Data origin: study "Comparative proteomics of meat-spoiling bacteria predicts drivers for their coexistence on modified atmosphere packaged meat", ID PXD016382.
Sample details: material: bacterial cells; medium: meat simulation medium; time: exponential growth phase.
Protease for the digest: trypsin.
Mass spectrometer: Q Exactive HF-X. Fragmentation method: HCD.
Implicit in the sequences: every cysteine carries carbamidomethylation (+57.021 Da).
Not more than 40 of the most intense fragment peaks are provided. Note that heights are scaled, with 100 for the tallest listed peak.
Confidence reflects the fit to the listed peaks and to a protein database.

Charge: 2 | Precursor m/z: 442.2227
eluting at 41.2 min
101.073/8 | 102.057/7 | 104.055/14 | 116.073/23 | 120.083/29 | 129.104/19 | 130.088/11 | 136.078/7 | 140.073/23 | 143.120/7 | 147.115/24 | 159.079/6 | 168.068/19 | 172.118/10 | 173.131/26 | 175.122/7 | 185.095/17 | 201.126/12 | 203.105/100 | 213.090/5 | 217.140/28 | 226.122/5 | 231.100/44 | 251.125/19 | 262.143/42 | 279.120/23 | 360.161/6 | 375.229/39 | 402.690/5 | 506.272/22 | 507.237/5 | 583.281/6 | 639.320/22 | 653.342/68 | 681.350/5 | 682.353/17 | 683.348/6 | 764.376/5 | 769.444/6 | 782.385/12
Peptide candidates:
* TEFMLDK (confidence 0.99)
Modifications: none | Monoisotopic mass: 882.4157 Da | Bonds covered: 6 of 6 | Protein match: Ribonuclease R (rnr, A0A1D2JW07) | Residues: 623-629
Explained peaks: 147.12 (y1), 262.14 (y2), 375.23 (y3), 506.27 (y4), 653.34 (y5), 782.39 (y6), 231.10 (b2), 129.10 (y1-H2O), 130.09 (y1-NH3), 764.38 (y6-H2O), 213.09 (b2-H2O), 360.16 (b3-H2O), 203.11 (a2), 251.13 (internal FM-CO), 279.12 (internal FM), 507.24 (internal FMLD), 102.06 (E immonium), 104.06 (M immonium), 120.08 (F immonium)